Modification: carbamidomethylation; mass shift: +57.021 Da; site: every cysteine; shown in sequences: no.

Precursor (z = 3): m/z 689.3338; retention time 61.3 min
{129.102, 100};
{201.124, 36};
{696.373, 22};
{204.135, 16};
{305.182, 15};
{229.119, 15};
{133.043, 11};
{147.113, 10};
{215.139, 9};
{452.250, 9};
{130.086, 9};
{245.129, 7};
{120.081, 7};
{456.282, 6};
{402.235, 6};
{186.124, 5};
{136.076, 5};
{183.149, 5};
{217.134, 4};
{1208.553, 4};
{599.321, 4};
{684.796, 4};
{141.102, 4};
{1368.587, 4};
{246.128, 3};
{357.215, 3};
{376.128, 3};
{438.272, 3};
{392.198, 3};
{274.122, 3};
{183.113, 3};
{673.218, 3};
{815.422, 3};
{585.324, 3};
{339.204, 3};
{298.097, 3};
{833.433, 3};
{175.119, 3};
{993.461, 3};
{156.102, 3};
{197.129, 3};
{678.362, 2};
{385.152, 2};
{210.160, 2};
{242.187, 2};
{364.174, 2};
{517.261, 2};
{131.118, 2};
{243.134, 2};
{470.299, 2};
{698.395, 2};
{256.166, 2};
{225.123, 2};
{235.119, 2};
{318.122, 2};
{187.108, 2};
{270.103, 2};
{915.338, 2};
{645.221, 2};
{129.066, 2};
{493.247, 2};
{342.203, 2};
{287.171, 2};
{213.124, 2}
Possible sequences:
- DIKVEICSQCHPFFTGK: near certain, 99%
Chemical formula: C91H140N24O27S2; Error: +1.7 ppm; Matched intensity: 86%; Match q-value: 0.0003; Organism: Treponema denticola; Measured neutral mass: 2064.980 Da; Order not shown by the fragments: D1-I2, S8-Q9
Fragment ions: {"y1-H2O+": 129.10, "a2+": 201.12, "y6+": 696.37, "y2+": 204.14, "y3+": 305.18, "b2+": 229.12, "imm. C(cam)": 133.04, "y1+": 147.11, "int(EI-CO)": 215.14, "y4+": 452.25, "y1-NH3+": 130.09, "int(PF)": 245.13, "imm. F": 120.08, "b4+": 456.28, "y2-H2O+": 186.12, "int(PF-CO)": 217.13, "y10+": 1208.55, "y5+": 599.32, "y11++": 684.80, "y11+": 1368.59, "int(IC-CO)": 246.13, "b3+": 357.22, "int(CSQ)": 376.13, "b4-H2O+": 438.27, "int(PFF)": 392.20, "int(IC)": 274.12, "y7-H2O+": 815.42, "b5+": 585.32, "b3-H2O+": 339.20, "int(CH)": 298.10, "y7+": 833.43, "y8+": 993.46, "y6-H2O+": 678.36, "int(IK)": 242.19, "int(EI)": 243.13, "int(IKVE)": 470.30, "int(EI-H2O)": 225.12, "int(HP)": 235.12, "y2-NH3+": 187.11, "int(CH-CO)": 270.10, "int(PFFT)": 493.25, "int(VEI)": 342.20, "y3-H2O+": 287.17}

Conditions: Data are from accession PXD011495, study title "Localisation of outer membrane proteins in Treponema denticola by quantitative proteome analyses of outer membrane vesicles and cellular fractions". The analysed material came from Treponema denticola ATCC 35405. Conditions of this sample: strain: ATCC 35405. Proteins were cut into peptides with trypsin. Mass spectrometer: Q Exactive. Fragmentation method: HCD.